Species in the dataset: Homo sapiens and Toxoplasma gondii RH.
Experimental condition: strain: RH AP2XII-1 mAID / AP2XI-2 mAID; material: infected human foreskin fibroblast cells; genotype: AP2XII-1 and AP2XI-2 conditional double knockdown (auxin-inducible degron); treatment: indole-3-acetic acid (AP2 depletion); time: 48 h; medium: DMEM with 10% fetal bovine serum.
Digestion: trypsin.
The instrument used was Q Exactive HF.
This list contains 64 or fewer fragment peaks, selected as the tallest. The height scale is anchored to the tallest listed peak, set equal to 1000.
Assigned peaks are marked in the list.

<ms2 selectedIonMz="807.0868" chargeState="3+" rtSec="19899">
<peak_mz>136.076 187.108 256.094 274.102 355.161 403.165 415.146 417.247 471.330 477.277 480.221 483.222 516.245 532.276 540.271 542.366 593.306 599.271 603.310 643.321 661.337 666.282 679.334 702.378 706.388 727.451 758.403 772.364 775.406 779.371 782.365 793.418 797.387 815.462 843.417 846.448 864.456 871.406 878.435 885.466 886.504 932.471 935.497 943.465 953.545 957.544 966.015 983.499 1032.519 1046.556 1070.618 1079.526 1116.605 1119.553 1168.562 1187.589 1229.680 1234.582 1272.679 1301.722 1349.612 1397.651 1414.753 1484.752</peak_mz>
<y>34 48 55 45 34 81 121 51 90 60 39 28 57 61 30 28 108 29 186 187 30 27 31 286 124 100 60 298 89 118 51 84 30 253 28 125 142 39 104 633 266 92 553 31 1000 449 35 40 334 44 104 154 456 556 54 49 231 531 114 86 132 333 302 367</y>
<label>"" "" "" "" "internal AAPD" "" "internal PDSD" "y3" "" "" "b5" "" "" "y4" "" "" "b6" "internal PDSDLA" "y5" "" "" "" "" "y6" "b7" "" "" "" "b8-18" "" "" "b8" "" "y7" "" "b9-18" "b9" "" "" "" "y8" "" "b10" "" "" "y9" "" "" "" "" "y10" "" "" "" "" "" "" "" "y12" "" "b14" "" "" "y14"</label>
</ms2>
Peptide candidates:
1) AHGDVLLSAAPDSDLAALVADLER 99%
Mods: none | Chemical formula: C104H171N29O37 | Calculated monoisotopic mass: 2418.2391 Da | Precursor error: -0.2 ppm | Matched intensity: 36% | Backbone bonds with an ion: 15 of 23 | Source protein: WD domain, G-beta repeat-containing protein (BN1205_016990, B9Q5R6) | Residues: 1075-1098 | Neutral mass: 2418.239 Da